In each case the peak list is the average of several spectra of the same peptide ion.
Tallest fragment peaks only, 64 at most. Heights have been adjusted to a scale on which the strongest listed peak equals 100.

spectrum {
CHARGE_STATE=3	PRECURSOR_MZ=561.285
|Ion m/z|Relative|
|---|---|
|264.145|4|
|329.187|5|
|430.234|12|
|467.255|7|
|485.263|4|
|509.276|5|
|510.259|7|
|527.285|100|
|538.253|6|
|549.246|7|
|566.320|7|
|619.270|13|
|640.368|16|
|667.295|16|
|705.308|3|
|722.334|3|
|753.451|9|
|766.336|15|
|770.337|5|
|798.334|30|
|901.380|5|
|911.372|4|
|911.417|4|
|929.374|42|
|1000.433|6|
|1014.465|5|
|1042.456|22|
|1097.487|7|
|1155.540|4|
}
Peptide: GLTHEEMMLLPTGPR (confident)
Modifications: none; Theoretical neutral mass: 1680.8327 Da; Matched intensity: 79%; Bond coverage: 8 of 14
What each peak is: 527.285 y5, 929.374 b8, 798.334 b7, 1042.456 b9, 667.295 b6, 640.368 y6, 430.234 y4, 753.451 y7, 510.259 y5-NH3, 538.253 b5, 901.380 a8, 770.337 a7, 1014.465 a9, 509.276 y5-H2O, 329.187 y3, 264.145 y5^2, 1155.540 b10

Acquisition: The sample originates from Zea mays. Peptides were fragmented with CID.